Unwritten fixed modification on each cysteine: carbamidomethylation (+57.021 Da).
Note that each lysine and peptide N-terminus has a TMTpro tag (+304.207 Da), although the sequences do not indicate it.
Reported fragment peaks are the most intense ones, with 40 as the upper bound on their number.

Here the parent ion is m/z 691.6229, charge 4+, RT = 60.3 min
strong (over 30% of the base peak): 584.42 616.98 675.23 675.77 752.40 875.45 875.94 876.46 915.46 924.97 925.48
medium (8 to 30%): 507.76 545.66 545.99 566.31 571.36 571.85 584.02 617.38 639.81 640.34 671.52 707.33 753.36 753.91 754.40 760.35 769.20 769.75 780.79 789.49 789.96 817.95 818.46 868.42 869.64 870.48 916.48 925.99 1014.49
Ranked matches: {"FNWYVDGAEVHHAQTKPR": "confident"}
Mods: only the fixed ones | Molecular formula: C114[13C]14H189N31[15N]4O33 | Explained intensity: 48% | Bond coverage: 8 of 17 | Cleavage: one end was not made by the enzyme
Annotation:
| m/z | ion |
|---|---|
| 571.36 | y7++ |
| 753.91 | y10++ |
| 789.49 | y11++ |
| 817.95 | y12++ |
| 875.45 | y13++ |
| 584.42 | y13+++ |
| 924.97 | y14++ |
| 616.98 | y14+++ |
| 671.52 | y15+++ |
| 566.31 | b2 |
| 752.40 | b3 |
| 915.46 | b4 |
| 1014.49 | b5 |
| 753.36 | b3 13C |
| 916.48 | b4 13C |

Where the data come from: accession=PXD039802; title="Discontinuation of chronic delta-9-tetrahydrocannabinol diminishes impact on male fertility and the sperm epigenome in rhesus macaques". Organism: Macaca mulatta. Sample conditions: run type: fraction series; material: seminal fluid; mixed conditions: pre-THC, moderate THC, heavy THC and post-discontinuation samples plus pooled reference. Digestion: trypsin. The experiment used Orbitrap Fusion as its mass spectrometer. Fragment m/z values are accurate only to about 0.5.